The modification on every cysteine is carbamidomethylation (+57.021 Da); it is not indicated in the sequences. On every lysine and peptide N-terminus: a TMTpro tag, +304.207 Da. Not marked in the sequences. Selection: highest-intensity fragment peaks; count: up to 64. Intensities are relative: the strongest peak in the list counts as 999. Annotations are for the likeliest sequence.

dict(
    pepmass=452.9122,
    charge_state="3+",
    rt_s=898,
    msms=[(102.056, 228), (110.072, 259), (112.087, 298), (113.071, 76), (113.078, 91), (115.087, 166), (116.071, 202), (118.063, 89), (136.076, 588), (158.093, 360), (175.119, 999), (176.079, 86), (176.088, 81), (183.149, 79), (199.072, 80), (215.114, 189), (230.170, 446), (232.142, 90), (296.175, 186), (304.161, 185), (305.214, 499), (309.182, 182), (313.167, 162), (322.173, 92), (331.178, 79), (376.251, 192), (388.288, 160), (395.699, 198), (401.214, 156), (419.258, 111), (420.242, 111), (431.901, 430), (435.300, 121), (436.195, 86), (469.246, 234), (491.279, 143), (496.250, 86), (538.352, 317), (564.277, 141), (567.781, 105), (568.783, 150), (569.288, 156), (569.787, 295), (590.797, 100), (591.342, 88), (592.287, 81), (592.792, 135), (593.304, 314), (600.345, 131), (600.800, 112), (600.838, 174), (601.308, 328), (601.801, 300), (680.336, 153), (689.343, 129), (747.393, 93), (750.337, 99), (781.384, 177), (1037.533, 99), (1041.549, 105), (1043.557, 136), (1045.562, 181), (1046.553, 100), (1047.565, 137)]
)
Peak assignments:
y1: 175.119
y2: 232.142
y4: 496.250
y5: 593.304
y6: 680.336
y7: 781.384
y8^2: 469.246
y8^3: 313.167
b1: 420.242
y1-NH3: 158.093
y2-NH3: 215.114
b4-NH3: 747.393
imm R-NH3: 112.087
imm Y: 136.076
tag ion: 305.214
Possible identities:
1. DRTSPTYGR, 0.99
PTMs: only the fixed ones
Precursor error: +2.2 ppm
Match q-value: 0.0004
Precursor neutral mass: 1355.715 Da
Order not fixed by the main ion series: T6-Y7

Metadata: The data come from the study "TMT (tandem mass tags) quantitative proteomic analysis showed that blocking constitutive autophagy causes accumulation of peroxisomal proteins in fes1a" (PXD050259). The sample was taken from Arabidopsis thaliana. The study asks how autophagy contributes to acquired thermotolerance in Arabidopsis lacking the HSP70 co-chaperone FES1a. atg7 and atg7 fes1a seedlings were heat-acclimated, exposed to lethal heat stress and allowed to recover for 24 h, with unstressed seedlings as controls, in three biological replicates. Proteomes were compared by TMT quantitative proteomics. Sample conditions: material: seedlings; medium: MS solid medium. Cleavage enzyme: trypsin. The instrument in this experiment was Q Exactive HF; ions were fragmented by HCD.